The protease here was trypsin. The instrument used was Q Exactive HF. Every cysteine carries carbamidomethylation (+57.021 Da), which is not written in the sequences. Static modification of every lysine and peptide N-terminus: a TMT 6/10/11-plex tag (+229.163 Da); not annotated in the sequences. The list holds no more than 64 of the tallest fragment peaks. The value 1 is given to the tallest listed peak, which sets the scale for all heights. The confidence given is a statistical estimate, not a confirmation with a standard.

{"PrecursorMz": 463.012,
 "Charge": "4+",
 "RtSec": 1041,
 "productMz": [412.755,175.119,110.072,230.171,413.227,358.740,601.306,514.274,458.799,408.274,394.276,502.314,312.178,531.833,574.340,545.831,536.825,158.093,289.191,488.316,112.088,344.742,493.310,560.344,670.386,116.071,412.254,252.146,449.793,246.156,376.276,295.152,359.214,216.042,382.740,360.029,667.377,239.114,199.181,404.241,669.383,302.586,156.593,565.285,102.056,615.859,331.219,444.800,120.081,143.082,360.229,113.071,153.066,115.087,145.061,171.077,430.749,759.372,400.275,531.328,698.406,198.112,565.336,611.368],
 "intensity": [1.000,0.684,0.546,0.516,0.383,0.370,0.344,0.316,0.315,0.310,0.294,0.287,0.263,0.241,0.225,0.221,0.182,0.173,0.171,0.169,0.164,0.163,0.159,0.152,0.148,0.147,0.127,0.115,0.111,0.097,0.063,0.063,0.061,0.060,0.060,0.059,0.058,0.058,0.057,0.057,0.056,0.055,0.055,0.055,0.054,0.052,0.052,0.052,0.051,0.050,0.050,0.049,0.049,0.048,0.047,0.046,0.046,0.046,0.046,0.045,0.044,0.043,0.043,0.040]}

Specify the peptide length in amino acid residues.
13 residues long.

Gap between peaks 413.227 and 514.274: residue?
Measured gap 101.047 versus residue mass 101.048: a match to threonine (T).

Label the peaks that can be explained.
175.119 -> y(1) +R | 312.178 -> y(2) +H | 156.593 -> y(2)²⁺ | 413.227 -> y(3) +T | 514.274 -> y(4) +T | 601.306 -> y(5) +S | 759.372 -> y(7) +GT | 359.214 -> b(1) +E | 358.740 -> b(2)²⁺ +K | 408.274 -> b(3)²⁺ +V | 458.799 -> b(4)²⁺ +T | 502.314 -> b(5)²⁺ +S | 545.831 -> b(6)²⁺ +S | 574.340 -> b(7)²⁺ +G | 158.093 -> y(1)-NH3 | 295.152 -> y(2)-NH3 | 198.112 -> y(3)-H2O²⁺ | 449.793 -> b(4)-H2O²⁺ | 493.310 -> b(5)-H2O²⁺ | 536.825 -> b(6)-H2O²⁺ | 565.336 -> b(7)-H2O²⁺ | 615.859 -> b(8)-H2O²⁺ | 331.219 -> a(1) | 145.061 -> int SG | 239.114 -> int TH | 102.056 -> Imm-E | 110.072 -> Imm-H | 112.088 -> Imm-R-NH3 | 230.171 -> whole tag

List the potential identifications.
{"EKVTSSGTSTTHR": 0.99}

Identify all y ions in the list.
y1, y2, y3, y4, y5 and y7.